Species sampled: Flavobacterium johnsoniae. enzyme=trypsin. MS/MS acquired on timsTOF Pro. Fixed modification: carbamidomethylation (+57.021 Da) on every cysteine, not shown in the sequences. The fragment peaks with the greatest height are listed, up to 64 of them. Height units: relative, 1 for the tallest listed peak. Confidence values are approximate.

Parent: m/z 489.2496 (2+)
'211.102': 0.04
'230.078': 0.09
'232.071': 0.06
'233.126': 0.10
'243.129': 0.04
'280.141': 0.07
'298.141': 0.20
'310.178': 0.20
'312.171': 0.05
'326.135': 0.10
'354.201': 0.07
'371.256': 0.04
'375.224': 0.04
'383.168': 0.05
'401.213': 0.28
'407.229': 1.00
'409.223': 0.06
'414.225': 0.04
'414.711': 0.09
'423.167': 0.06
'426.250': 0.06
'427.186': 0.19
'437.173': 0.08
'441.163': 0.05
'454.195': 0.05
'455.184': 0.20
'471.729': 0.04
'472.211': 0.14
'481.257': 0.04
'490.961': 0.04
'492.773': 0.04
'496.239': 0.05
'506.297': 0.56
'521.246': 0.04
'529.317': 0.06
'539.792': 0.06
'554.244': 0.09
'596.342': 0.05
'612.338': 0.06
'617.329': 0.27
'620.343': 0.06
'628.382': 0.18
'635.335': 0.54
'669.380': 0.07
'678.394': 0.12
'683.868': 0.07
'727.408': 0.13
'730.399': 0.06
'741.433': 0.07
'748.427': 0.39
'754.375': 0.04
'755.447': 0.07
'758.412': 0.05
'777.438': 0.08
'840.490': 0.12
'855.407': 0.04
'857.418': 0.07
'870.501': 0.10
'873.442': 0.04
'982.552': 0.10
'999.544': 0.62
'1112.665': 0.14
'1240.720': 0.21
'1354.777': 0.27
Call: DNLEVPYK, 99%
Calculated mass: 976.4866 Da
Error: -2.0 ppm
Share of listed intensity explained: 43%
Cleavages seen: 5 of 7
Peaks accounted for:
y_2	310.178
y_3	407.229
y_4	506.297
y_5	635.335
y_6	748.427
b_2	230.078
b_4	472.211
y_5-18	617.329
b_3-17	326.135
b_4-18	454.195
b_4-17	455.184
b_5-17	554.244
Another precursor seems to contribute: INKLEELVKPER (3+, m/z 489.96): y_3 401.213, y_5 628.382, b_7 840.490, y_8 999.544, y_11 1354.777